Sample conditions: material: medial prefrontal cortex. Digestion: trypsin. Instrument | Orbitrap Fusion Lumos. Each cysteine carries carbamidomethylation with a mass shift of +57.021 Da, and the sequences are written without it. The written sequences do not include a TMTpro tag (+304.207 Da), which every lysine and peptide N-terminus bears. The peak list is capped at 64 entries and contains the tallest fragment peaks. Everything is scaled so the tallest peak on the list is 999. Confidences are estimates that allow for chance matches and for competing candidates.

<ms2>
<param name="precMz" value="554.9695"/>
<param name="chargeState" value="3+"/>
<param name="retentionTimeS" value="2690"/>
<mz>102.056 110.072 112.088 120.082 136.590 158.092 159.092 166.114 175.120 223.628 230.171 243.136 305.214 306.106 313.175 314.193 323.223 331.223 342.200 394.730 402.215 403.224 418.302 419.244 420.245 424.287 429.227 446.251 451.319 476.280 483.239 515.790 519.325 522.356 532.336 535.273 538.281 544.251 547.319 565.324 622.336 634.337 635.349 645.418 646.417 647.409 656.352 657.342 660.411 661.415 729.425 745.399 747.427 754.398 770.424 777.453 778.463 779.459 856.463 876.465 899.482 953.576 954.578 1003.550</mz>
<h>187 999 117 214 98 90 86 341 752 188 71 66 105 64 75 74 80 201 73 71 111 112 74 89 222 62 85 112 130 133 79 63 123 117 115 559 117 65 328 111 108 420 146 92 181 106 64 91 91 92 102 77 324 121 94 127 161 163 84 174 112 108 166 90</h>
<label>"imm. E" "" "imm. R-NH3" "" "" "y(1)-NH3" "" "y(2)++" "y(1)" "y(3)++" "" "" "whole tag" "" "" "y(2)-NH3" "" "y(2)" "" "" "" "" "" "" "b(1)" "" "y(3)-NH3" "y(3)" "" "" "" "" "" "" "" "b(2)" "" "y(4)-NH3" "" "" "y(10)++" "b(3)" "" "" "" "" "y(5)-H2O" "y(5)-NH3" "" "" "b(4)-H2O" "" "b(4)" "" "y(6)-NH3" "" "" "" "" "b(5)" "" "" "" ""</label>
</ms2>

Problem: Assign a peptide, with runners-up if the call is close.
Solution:
1. DDVLEILDDRR 0.90

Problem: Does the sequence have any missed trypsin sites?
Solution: 1, located after R10.

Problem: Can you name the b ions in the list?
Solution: b1, b2, b3, b4 and b5.